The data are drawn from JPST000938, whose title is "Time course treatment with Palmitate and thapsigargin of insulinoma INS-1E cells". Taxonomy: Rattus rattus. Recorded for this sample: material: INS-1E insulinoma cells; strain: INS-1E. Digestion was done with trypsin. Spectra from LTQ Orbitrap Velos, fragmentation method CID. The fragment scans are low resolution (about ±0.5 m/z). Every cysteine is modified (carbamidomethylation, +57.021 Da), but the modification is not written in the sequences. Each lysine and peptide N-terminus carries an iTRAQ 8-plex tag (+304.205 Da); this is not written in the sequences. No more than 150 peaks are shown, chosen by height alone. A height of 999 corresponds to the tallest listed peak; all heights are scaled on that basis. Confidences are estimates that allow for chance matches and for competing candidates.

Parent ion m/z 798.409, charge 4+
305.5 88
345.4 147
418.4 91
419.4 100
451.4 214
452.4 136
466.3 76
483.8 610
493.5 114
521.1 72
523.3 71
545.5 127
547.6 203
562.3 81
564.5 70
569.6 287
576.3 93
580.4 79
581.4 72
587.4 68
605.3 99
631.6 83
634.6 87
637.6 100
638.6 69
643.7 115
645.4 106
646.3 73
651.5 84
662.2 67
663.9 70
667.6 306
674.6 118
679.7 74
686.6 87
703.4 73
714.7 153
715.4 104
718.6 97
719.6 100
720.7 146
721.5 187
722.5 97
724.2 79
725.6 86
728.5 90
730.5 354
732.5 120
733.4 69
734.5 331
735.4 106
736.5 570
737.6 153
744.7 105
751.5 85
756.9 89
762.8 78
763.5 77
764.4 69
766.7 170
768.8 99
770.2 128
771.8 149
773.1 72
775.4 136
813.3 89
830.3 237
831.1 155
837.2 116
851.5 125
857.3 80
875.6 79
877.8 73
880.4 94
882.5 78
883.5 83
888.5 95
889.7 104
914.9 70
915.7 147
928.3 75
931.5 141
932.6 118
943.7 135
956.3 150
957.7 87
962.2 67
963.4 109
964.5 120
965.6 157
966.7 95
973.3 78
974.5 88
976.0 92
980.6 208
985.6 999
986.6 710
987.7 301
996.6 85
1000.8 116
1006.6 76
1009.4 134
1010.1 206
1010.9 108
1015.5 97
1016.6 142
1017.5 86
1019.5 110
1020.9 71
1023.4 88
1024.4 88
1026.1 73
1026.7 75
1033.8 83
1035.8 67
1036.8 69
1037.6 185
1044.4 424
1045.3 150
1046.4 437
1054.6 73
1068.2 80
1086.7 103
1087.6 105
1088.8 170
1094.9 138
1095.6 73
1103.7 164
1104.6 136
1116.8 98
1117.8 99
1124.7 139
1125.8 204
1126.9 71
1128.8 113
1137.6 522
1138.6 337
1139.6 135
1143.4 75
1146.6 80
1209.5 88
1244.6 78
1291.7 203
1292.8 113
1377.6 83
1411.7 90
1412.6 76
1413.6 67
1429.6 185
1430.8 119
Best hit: M[Oxidation]APTPIPTRSPSDSSTASTPITEQIER - 0.99
PTMs: oxidation on M1
Molecular formula: C127[13C]7H224N37[15N]O49S
Theoretical neutral mass: 3189.6130 Da
Intensity explained: 15%
Backbone bonds with an ion: 10 of 26
Neutral mass: 3189.607 Da
Residues the ladder does not order: M1-A2, P3-T4, P5-I6, P7-T16, T22-E23, Q24-R27
Annotation:
545.5: y4
775.4: y6
888.5: y7
985.6: y8
1086.7: y9
587.4: y10++
1244.6: y11
523.3: b2
721.5: b4
931.5: b6
1103.7: b19++
703.4: b4-H2O
722.5: b4 M+1
986.6: y8 M+1